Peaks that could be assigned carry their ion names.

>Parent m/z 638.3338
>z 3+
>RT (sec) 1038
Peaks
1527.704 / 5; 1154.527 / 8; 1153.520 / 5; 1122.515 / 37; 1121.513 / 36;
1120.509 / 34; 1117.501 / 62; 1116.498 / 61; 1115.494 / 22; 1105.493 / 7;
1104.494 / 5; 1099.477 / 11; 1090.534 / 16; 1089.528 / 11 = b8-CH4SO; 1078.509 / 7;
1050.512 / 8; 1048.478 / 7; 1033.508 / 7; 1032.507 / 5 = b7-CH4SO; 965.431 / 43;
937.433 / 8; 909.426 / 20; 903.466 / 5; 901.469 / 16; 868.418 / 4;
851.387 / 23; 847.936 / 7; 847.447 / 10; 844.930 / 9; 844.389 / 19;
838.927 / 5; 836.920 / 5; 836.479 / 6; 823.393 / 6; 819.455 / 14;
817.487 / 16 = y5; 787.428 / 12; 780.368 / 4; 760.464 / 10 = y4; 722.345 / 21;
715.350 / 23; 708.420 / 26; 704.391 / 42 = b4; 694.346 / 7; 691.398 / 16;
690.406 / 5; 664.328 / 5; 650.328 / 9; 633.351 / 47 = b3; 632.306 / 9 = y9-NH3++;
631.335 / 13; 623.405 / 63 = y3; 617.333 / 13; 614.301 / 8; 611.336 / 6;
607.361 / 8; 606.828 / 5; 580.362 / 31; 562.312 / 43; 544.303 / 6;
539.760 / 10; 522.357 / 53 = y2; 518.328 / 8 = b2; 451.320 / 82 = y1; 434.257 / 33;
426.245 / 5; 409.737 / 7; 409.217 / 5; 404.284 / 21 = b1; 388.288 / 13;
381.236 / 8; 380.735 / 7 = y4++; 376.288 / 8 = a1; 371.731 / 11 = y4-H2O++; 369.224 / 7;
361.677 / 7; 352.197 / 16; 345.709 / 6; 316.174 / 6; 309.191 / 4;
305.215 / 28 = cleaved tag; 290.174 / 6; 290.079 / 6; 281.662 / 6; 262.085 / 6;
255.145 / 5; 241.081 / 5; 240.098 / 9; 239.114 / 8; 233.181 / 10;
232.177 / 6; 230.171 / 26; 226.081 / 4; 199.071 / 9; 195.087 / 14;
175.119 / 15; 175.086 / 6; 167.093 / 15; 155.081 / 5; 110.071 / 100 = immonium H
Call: [TMTpro]-VNDAMNM[Oxidation]GHTAK[TMTpro]
How sure: weak
Competing matches: [TMTpro]-VNDAM[Oxidation]NMGHTAK[TMTpro] (weak)
The peaks do not settle the modification site.
Protein: Ubiquinone biosynthesis protein COQ9, mitochondrial (COQ9, O75208)

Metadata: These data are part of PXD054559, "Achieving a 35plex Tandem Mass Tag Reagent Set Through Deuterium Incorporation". Sample source (organism): Homo sapiens. The proteins underwent trypsin digestion. Tandem mass spectra were obtained by HCD.